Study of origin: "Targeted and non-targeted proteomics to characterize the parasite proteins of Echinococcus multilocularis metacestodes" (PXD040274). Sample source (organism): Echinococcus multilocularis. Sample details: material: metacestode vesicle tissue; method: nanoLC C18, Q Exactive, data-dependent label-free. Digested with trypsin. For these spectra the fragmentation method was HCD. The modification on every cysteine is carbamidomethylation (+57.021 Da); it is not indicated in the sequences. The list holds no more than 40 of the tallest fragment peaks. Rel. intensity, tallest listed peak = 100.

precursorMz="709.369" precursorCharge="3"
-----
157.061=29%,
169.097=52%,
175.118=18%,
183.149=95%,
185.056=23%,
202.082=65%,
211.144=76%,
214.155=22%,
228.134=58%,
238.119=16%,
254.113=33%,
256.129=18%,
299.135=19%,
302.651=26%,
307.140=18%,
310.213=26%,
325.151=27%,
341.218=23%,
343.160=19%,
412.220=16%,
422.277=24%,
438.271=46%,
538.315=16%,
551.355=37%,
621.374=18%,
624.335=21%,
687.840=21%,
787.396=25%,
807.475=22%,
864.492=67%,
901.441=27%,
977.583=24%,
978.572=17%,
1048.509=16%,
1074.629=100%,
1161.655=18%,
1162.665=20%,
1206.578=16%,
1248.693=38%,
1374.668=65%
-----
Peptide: SNPLVQLPAGTFNYSDFKK
Match probability: 99%
Mods: none | Molecular formula: C98H148N24O29 | Matched intensity: 36% | Bond coverage: 10 of 18 | Protein's organism: Echinococcus multilocularis | Order not fixed by the main ion series: S1-N2, V5-L7, P8-A9, G10-T11, S15-D16, F17-K19
Fragment annotation: b2-NH3 at 185.056, b2 at 202.082, b3 at 299.135, internal PLV at 310.213, internal LVQ at 341.218, b4 at 412.220, y3 at 422.277, internal PLVQ at 438.271, internal PLVQL at 551.355, y5 at 624.335, y12(2+) at 687.840, y6 at 787.396, y7 at 901.441, y8 at 1048.509, y10 at 1206.578, y12 at 1374.668
Probable co-eluting peptide: APSSPLGSVYLGLR (2+), giving b2 at 169.097, y1 at 175.118, b3 at 256.129, b4 at 343.160, y5 at 621.374, y7 at 807.475, y8 at 864.492, y9 at 977.583, y10 at 1074.629, y11 at 1161.655, y12 at 1248.693